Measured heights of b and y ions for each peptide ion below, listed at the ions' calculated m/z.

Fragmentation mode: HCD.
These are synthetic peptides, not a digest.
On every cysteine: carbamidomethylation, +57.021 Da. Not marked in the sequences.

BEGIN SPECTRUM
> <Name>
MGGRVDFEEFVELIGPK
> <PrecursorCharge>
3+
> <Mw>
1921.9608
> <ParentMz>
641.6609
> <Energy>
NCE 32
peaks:
147.1128:8% y1, 189.0692:4% b2, 244.1656:26% y2
301.1870:76% y3, 308.6472:4% b6²⁺, 378.2367:4% y7²⁺
382.1814:2% b7²⁺, 402.1918:7% b4, 414.2711:28% y4
446.7027:9% b8²⁺, 451.7709:4% y8²⁺, 501.2602:3% b5
511.2240:17% b9²⁺, 527.3552:31% y5, 584.7582:8% b10²⁺
616.2872:35% b6, 634.2924:3% b11²⁺, 656.3978:100% y6
755.4662:79% y7, 763.3556:28% b7, 867.9567:5% y15²⁺
892.3982:50% b8, 896.4674:34% y16²⁺, 902.5346:43% y8
1021.4407:74% b9, 1031.5771:26% y9, 1160.6198:3% y10
1168.5092:18% b10, 1396.6201:3% b12
END SPECTRUM

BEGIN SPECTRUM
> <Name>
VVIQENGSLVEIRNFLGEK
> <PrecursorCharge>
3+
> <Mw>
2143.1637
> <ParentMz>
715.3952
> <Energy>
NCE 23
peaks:
199.1441:63% b2, 312.2282:15% b3, 440.2867:7% b4
569.3293:4% b5, 731.4066:11% y13²⁺, 788.4281:30% y14²⁺
852.9494:63% y15²⁺, 916.9787:74% y16²⁺, 973.5208:100% y17²⁺
1023.0549:4% y18²⁺
END SPECTRUM

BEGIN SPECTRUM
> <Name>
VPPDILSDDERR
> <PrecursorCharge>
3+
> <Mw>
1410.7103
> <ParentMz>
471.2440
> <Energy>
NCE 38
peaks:
166.1137:4% y2²⁺, 175.1190:32% y1, 197.1284:11% b2
230.6350:29% y3²⁺, 288.1484:15% y4²⁺, 331.2201:12% y2
345.6619:2% y5²⁺, 389.1779:7% y6²⁺, 445.7200:16% y7²⁺
460.2627:10% y3, 502.2620:62% y8²⁺, 559.7755:31% y9²⁺
575.2896:7% y4, 608.3018:100% y10²⁺, 656.8282:3% y11²⁺
690.3165:2% y5, 777.3486:6% y6, 890.4326:3% y7
END SPECTRUM

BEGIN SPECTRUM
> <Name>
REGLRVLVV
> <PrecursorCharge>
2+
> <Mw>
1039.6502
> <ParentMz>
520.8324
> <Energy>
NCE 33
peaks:
118.0863:26% y1, 217.1547:53% y2, 286.1510:21% b2
306.6824:84% b5²⁺, 343.1725:5% b3, 356.2166:21% b6²⁺
412.7587:84% b7²⁺, 456.2565:21% b4, 462.2929:100% b8²⁺
585.4083:11% y5, 755.5138:68% y7, 884.5564:63% y8
END SPECTRUM

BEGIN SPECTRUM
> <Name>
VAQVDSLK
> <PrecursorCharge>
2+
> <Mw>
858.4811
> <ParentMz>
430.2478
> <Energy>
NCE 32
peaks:
147.1128:32% y1, 171.1128:49% b2, 260.1969:13% y2
299.1714:12% b3, 345.1951:4% y6²⁺, 347.2289:37% y3
380.7136:3% y7²⁺, 462.2558:45% y4, 561.3243:61% y5
689.3828:70% y6, 760.4199:100% y7
END SPECTRUM

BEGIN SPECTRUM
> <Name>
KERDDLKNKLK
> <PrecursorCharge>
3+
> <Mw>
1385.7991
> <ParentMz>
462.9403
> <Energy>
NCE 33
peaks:
147.1128:46% y1, 260.1969:18% y2, 315.7185:12% y5²⁺
322.6536:13% b5²⁺, 372.2605:61% y6²⁺, 388.2918:7% y3
414.2459:13% b3, 429.7740:10% y7²⁺, 443.2431:10% b7²⁺
500.2645:9% b8²⁺, 502.3347:48% y4, 529.2729:15% b4
564.3120:16% b9²⁺, 565.3380:9% y9²⁺, 620.8541:30% b10²⁺
629.8593:42% y10²⁺, 644.2998:100% b5, 743.5138:10% y6
757.3839:24% b6, 885.4789:16% b7, 999.5218:12% b8
END SPECTRUM

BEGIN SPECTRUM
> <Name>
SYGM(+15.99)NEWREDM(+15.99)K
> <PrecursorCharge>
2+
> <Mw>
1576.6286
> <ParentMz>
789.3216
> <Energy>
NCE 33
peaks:
147.1128:27% y1, 251.1026:29% b2, 294.1482:100% y2
308.1241:51% b3, 409.1751:7% y3, 455.1595:9% b4
538.2177:4% y4, 562.2455:4% y8²⁺, 642.7511:4% b10²⁺
664.2739:38% y10²⁺, 694.3188:13% y5, 698.2450:4% b6
745.8056:4% y11²⁺, 880.3982:40% y6, 1009.4407:18% y7
1040.4254:4% b8, 1123.4836:22% y8, 1284.4950:38% b10
1327.5405:18% y10
END SPECTRUM

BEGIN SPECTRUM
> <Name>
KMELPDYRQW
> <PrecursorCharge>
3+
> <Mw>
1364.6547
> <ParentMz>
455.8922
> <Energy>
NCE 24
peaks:
205.0972:30% y1, 260.1427:4% b2, 300.1647:4% b5²⁺
326.6637:8% y4²⁺, 333.1557:2% y2, 357.6782:2% b6²⁺
389.1853:26% b3, 432.7036:61% y6²⁺, 489.2568:22% y3
502.2694:100% b4, 517.2604:12% b8²⁺, 581.2897:32% b9²⁺
599.3221:11% b5, 652.3202:42% y4, 714.3491:24% b6
767.3471:32% y5, 864.3999:8% y6
END SPECTRUM

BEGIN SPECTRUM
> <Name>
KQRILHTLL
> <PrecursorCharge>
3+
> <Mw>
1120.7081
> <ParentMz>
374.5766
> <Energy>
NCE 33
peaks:
132.1019:39% y1, 245.1860:8% y2, 320.2187:3% b5²⁺
388.7481:100% b6²⁺, 413.2619:8% b3, 439.2720:20% b7²⁺
495.8140:3% b8²⁺, 526.3460:6% b4, 639.4301:14% b5
776.4890:5% b6
END SPECTRUM

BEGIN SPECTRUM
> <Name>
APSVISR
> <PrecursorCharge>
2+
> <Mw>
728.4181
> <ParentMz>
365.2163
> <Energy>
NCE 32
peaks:
169.0972:10% b2, 175.1190:10% y1, 256.1292:2% b3
262.1510:7% y2, 329.6978:20% y6²⁺, 375.2350:25% y3
474.3035:28% y4, 561.3355:100% y5, 658.3882:10% y6
END SPECTRUM

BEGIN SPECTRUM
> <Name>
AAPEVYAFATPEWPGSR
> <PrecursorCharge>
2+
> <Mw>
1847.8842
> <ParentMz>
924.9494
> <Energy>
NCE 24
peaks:
175.1190:2% y1, 240.1343:2% b3, 319.1725:1% y3
369.1768:13% b4, 416.2252:44% y4, 468.2453:26% b5
602.3045:12% y5, 631.3086:24% b6, 702.3457:26% b7
828.3999:100% y7, 849.4141:23% b8, 853.9123:53% y15²⁺
889.4308:2% y16²⁺, 920.4512:17% b9, 929.4476:57% y8
1000.4847:60% y9, 1021.4989:14% b10, 1147.5531:59% y10
1218.5902:47% y11, 1381.6536:56% y12, 1433.6736:5% b13
1480.7219:10% y13, 1609.7645:2% y14, 1706.8173:2% y15
END SPECTRUM